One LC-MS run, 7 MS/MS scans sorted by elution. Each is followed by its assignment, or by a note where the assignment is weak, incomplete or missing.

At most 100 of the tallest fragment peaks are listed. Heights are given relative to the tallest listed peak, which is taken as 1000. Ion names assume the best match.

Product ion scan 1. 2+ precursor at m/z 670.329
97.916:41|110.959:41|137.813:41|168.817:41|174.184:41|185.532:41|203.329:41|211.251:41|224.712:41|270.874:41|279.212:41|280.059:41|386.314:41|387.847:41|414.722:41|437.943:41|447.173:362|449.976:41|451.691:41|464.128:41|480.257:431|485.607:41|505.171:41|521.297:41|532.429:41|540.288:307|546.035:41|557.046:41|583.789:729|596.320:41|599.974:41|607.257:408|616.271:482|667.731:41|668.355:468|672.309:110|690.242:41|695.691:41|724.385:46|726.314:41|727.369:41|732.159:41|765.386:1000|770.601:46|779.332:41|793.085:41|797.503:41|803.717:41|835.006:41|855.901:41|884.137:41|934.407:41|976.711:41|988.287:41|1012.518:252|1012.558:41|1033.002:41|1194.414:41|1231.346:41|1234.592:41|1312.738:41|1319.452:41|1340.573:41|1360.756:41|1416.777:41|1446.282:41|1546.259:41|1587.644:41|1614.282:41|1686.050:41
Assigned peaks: no assignments
Leading candidate: not identified
Observed mass: 1338.643 Da

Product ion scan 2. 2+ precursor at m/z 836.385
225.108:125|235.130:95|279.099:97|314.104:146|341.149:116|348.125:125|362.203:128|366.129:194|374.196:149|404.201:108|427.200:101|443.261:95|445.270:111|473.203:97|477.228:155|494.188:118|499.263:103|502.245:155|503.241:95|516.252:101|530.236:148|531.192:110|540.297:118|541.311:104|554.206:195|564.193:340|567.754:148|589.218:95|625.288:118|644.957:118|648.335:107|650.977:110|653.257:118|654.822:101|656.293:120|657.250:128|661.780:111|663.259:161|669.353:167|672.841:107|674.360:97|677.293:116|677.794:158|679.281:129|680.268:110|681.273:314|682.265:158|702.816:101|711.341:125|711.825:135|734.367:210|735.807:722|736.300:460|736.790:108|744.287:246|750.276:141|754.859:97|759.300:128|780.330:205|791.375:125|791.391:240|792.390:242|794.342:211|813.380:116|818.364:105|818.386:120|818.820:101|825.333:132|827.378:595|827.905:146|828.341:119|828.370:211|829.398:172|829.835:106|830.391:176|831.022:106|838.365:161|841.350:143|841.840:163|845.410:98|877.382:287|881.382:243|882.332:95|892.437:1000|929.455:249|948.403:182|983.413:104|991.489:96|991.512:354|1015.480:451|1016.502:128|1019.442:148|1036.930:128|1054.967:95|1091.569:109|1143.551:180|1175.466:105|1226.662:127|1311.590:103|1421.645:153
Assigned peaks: 362.203 (y3 +SQK) | 477.228 (y4 +D) | 734.367 (y7 +SGL) | 791.391 (y8 +G) | 892.437 (y9 +T) | 991.512 (y10 +V) | 711.341 (y14²⁺) | 754.859 (y15²⁺ +S) | 366.129 (b3 +YSN(+0.98)) | 681.273 (b6 +SEV) | 780.330 (b7 +V) | 881.382 (b8 +T) | 702.816 (y14-NH3²⁺) | 564.193 (b5-H2O) | 663.259 (b6-H2O) | 827.378 (precursor-H2O²⁺) | 792.390 (y8 isotope)
Leading candidate: YSN(+0.98)SEVVTGSGLDSQK
Chance of being right: 0.98
PTMs: deamidation on N3; Formula: C69H110N18O30; Theoretical neutral mass: 1670.7635 Da; Matched intensity: 28%; Source protein: Cytoplasmic FMR1-interacting protein 2 (CYFIP2, Q96F07); Observed mass: 1670.755 Da; Residues the ladder does not order: S4-V6, S10-L12, S14-K16

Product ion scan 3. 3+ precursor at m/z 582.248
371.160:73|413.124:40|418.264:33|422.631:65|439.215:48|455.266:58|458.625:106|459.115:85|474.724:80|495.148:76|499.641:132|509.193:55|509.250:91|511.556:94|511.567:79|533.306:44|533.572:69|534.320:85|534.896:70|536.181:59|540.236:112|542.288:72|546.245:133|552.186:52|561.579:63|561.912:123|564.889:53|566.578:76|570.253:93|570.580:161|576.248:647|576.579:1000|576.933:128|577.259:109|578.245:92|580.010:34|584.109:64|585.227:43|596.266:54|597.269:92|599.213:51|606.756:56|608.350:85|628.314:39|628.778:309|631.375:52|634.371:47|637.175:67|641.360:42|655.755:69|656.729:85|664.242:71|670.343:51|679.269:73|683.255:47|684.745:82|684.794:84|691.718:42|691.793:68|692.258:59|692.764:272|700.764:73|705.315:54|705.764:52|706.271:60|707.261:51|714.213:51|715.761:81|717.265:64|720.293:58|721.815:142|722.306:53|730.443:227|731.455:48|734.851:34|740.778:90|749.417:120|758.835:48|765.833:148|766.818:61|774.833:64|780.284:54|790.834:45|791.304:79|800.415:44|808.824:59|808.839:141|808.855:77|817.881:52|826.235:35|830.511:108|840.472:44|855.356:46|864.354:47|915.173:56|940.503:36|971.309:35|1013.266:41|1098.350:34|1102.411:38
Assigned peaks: 418.264 (y4) | 631.375 (y6 +VN) | 730.443 (y7 +V) | 628.778 (y11²⁺) | 721.815 (y13²⁺ +GE) | 684.794 (y12-NH3²⁺) | 585.227 (b6-H2O) | 576.248 (precursor-H2O³⁺) | 576.579 (precursor-NH3³⁺)
Leading candidate: QSSGENC(+57.02)DVVVNTLGK with a calcium ion in place of two protons (+37.947 Da); the site is not settled
Chance of being right: 0.40
Observed mass: 1743.722 Da

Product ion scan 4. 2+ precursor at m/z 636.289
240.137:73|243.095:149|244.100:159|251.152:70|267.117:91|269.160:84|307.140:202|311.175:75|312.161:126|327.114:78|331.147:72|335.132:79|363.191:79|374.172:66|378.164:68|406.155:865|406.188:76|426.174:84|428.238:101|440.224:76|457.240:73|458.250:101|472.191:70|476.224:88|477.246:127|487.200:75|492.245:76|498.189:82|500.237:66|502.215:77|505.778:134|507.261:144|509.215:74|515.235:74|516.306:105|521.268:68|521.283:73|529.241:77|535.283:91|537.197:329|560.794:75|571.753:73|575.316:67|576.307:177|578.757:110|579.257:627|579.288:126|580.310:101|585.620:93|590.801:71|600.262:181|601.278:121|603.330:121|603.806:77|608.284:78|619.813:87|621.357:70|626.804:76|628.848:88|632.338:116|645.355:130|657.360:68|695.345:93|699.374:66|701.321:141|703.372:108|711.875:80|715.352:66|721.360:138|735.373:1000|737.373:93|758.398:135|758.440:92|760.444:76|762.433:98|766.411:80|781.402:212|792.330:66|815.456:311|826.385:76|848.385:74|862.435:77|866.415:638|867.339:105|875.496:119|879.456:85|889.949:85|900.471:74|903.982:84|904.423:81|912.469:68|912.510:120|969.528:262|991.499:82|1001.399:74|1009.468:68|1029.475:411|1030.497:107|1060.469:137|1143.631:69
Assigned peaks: 492.245 (y4) | 579.288 (y5 +S) | 735.373 (y7 +VG) | 866.415 (y8 +M) | 1029.475 (y9 +Y) | 515.235 (y9²⁺) | 243.095 (b2 +(+26.02)-TD) | 406.155 (b3 +Y) | 537.197 (b4 +M) | 312.161 (y3-NH3) | 378.164 (a3)
Leading candidate: (+26.02)-TDYMVGSYGPR
Chance of being right: 0.40
Observed mass: 1270.563 Da

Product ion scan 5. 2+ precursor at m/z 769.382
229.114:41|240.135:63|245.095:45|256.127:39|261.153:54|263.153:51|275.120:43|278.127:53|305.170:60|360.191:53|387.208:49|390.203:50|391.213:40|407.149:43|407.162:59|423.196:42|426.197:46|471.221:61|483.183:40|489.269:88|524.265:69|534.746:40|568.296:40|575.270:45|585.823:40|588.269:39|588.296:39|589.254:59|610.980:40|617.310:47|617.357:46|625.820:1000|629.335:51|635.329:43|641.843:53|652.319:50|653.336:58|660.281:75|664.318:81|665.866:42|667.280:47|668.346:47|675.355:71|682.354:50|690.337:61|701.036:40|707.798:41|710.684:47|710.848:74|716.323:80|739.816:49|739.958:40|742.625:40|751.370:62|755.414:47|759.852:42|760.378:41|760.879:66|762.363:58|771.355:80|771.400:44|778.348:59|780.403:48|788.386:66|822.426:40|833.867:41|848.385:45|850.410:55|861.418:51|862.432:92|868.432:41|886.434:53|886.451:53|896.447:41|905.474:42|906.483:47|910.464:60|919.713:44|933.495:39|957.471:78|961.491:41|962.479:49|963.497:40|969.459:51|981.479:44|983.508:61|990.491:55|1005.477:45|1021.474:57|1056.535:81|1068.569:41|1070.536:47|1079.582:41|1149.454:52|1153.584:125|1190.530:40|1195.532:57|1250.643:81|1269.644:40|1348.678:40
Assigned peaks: 261.153 (y2 +NK) | 489.269 (y4 +LN(+0.98)) | 652.319 (y5 +Y) | 822.426 (y7 +GI) | 1056.535 (y9 +FS) | 1153.584 (y10 +P) | 1250.643 (y11 +P) | 625.820 (y11²⁺) | 690.337 (y12²⁺ +E) | 716.323 (b7) | 886.434 (b9 +GI) | 568.296 (y10-H2O²⁺) | 617.310 (y11-NH3²⁺) | 868.432 (b9-H2O) | 760.378 (precursor-H2O²⁺) | 760.879 (precursor-NH3²⁺) | 471.221 (EPPF internal)
Leading candidate: GTEPPFSGIYLN(+0.98)NK
Chance of being right: 0.85
Other candidates: GTEPPFSGIYLNN(+0.98)K (0.15)
PTMs: deamidation on N12; Formula: C70H104N16O23; Theoretical neutral mass: 1536.7460 Da; Matched intensity: 32%; Source protein: Methionine-R-sulfoxide reductase B2, mitochondrial (MSRB2, Q9Y3D2); Observed mass: 1536.749 Da; Residues the ladder does not order: G1-T2, F6-S7, G8-I9, L11-N12, N13-K14

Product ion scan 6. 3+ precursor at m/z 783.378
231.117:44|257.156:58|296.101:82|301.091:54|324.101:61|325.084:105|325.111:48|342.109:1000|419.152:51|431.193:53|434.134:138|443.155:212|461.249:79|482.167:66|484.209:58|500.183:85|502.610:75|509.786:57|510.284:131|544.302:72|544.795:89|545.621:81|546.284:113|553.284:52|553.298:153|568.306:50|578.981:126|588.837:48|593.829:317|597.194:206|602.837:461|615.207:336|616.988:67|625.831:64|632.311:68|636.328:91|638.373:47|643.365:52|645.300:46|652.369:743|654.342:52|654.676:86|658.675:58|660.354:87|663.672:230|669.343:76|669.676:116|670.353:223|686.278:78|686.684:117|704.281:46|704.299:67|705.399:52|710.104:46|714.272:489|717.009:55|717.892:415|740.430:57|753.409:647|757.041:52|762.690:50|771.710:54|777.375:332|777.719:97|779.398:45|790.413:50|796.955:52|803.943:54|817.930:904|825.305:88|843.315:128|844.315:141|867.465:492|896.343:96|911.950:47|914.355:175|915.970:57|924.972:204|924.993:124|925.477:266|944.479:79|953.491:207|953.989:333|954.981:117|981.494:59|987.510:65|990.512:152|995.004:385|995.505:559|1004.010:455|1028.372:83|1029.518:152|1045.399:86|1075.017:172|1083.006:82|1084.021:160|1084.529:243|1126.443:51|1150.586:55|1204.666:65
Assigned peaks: 342.109 (y2 +C(+57.02)Y) | 443.155 (y3 +T) | 500.183 (y4 +G) | 615.207 (y5 +D) | 714.272 (y6 +V) | 843.315 (y7 +E) | 914.355 (y8 +A) | 1045.399 (y9 +M) | 705.399 (b7) | 509.786 (b10²⁺ +VN(+0.98)V) | 553.298 (b11²⁺ +S) | 1204.666 (b12 +V) | 602.837 (b12²⁺) | 652.369 (b13²⁺ +V) | 717.892 (b14²⁺ +M) | 753.409 (b15²⁺ +A) | 817.930 (b16²⁺ +E) | 867.465 (b17²⁺ +V) | 924.972 (b18²⁺ +D) | 953.491 (b19²⁺ +G) | 1004.010 (b20²⁺ +T) | 1084.021 (b21²⁺ +C(+57.02)) | 324.101 (y2-H2O) | 482.167 (y4-H2O) | 597.194 (y5-H2O) | 825.305 (y7-H2O) | 896.343 (y8-H2O) | 1126.443 (y10-H2O) | 544.302 (b11-H2O²⁺) | 544.795 (b11-NH3²⁺) | 593.829 (b12-H2O²⁺) | 643.365 (b13-H2O²⁺) | 915.970 (b18-H2O²⁺) | 944.479 (b19-H2O²⁺) | 995.004 (b20-H2O²⁺) | 995.505 (b20-NH3²⁺) | 1075.017 (b21-H2O²⁺) | 777.375 (precursor-H2O³⁺) | 231.117 (VM internal) | 431.193 (VMAE internal) | 434.134 (DGTC(+57.02) internal) | 925.477 (b18²⁺ isotope) | 953.989 (b19²⁺ isotope) | 1084.529 (b21²⁺ isotope)
Leading candidate: LAGKPTHVN(+0.98)VSVVMAEVDGTC(+57.02)Y
Chance of being right: 0.90
PTMs: deamidation on N9 and carbamidomethylation on C21; Formula: C101H162N26O34S2; Theoretical neutral mass: 2347.1188 Da; Matched intensity: 71%; Source protein: Isoform 1 of Immunoglobulin heavy constant alpha 1 (IGHA1, P01876-1); Observed mass: 2347.112 Da; Residues the ladder does not order: L1-H7, V8-V10

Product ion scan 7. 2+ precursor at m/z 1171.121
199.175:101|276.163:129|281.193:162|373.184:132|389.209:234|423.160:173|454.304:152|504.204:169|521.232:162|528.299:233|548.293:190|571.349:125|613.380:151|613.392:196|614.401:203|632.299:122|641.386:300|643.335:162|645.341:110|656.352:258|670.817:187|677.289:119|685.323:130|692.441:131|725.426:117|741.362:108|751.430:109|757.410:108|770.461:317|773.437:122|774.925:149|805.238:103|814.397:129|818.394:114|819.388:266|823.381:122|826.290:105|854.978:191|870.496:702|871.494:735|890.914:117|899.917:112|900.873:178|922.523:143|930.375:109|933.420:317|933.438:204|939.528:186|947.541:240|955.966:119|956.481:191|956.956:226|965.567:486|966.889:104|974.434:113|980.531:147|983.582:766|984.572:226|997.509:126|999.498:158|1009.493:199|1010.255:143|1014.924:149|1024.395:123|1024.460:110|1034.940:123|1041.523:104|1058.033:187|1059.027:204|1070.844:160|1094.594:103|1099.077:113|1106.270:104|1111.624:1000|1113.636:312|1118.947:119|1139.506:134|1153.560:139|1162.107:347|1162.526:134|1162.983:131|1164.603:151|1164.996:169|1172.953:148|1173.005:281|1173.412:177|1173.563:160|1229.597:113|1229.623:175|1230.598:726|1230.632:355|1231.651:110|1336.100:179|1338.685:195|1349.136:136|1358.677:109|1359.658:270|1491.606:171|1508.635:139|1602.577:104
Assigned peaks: 389.209 (y4) | 632.299 (y6 +NE) | 818.394 (y8 +SV) | 933.420 (y9 +N(+0.98)) | 1230.598 (y12 +PSL) | 1358.677 (y13 +Q) | 1058.033 (y20²⁺) | 528.299 (b5) | 641.386 (b6 +I) | 870.496 (b8 +QT) | 983.582 (b9 +I) | 1111.624 (b10 +Q) | 670.817 (y13-H2O²⁺) | 955.966 (y18-H2O²⁺) | 956.481 (y18-NH3²⁺) | 999.498 (y19-H2O²⁺) | 751.430 (b7-H2O) | 965.567 (b9-H2O) | 1094.594 (b10-NH3) | 613.392 (a6) | 1162.107 (precursor-H2O²⁺) | 871.494 (b8 isotope)
Leading candidate: LLVSDIQTIQPSLN(+0.98)SVNEGGQK
Chance of being right: 0.65
Observed mass: 2340.227 Da

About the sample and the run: The sample under study is from Homo sapiens. Proteomic and phosphoproteomic profiling of esophagogastric junction adenocarcinoma tumors and paired normal adjacent tissues from patients. The design supports tumor versus normal adjacent tissue comparisons and comparison of proteomic subtypes among tumors. The protease used was trypsin. Tandem mass spectra were obtained on autoflex.